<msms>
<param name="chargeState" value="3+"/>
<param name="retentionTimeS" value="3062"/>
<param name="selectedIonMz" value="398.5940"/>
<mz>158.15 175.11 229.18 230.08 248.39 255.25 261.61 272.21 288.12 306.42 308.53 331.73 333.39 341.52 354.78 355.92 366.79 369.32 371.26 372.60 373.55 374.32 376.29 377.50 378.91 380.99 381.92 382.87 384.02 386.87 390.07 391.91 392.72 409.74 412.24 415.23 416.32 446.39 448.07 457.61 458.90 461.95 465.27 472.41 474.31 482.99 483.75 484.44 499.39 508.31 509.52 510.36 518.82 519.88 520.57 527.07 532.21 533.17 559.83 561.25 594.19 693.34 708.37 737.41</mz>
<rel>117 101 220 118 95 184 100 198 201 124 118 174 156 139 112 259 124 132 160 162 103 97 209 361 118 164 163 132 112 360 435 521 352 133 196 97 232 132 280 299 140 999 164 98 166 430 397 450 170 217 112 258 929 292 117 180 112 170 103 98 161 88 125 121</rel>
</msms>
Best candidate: [TMT6plex]-ARPGVLVPR
Chance of being right: 0.98
Modifications: a TMT 6/10/11-plex tag on the N-terminus
Calculated mass: 1192.7607 Da
Explained intensity: 21%
Bonds covered: 6 of 8
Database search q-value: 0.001
Protein: Uncharacterized protein (PAPYR_12509, A0ABQ8U499)
Protein positions: 1063-1071
Fragment matches: b(7)²⁺ 461.95, y(4) 484.44, b(5)²⁺ 355.92, b(8)²⁺ 510.36, y(2) 272.21, y(3) 371.26, y(7)²⁺ 369.32, b(4)²⁺ 306.42, y(7) 737.41, y(1) 175.11

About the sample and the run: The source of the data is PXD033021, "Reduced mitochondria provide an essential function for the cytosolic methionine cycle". Sample source (organism): Paratrimastix pyriformis. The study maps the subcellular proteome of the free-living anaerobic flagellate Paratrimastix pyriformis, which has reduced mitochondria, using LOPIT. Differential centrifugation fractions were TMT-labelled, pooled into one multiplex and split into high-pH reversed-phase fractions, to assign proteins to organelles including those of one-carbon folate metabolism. Experimental condition: material: cells; tmt channels: differential centrifugation subcellular fractions (LOPIT). Proteolysis: trypsin. Instrument used: Orbitrap Fusion. Fragmentation used: CID. Fragment tolerance: 0.5 m/z.